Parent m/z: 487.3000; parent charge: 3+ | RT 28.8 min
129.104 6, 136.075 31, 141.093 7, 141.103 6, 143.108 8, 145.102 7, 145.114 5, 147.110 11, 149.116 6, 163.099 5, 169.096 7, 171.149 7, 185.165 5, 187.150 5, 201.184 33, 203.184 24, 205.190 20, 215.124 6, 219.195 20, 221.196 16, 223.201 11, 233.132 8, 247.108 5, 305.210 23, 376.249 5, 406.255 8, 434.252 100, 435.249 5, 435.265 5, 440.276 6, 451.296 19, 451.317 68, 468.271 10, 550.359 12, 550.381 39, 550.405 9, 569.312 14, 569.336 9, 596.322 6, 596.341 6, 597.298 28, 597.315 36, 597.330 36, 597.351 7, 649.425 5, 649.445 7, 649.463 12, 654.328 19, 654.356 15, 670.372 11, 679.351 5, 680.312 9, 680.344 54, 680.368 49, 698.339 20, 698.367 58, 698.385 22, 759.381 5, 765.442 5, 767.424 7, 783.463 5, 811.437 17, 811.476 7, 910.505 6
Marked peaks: 136.075 = Y immonium, 305.210 = tag ion, 406.255 = a1, 434.252 = b1, 451.317 = y1, 550.381 = y2, 569.312 = a2, 597.315 = b2, 649.463 = y3, 670.372 = a3, 680.344 = b3-H2O, 698.367 = b3, 811.437 = b4, 910.505 = b5
Candidate sequences:
- [iTRAQ8plex]-EYTIVVK[iTRAQ8plex]	0.50
- [iTRAQ8plex]-EYTLVVK[iTRAQ8plex]	0.50
Mass alone cannot separate the I and L versions.

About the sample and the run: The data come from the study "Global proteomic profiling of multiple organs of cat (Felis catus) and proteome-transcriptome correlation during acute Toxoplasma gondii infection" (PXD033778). Sample origin: Felis catus. Experimental condition: time: 7 days post-infection. The digestion used trypsin. The measurements were made on TripleTOF 5600.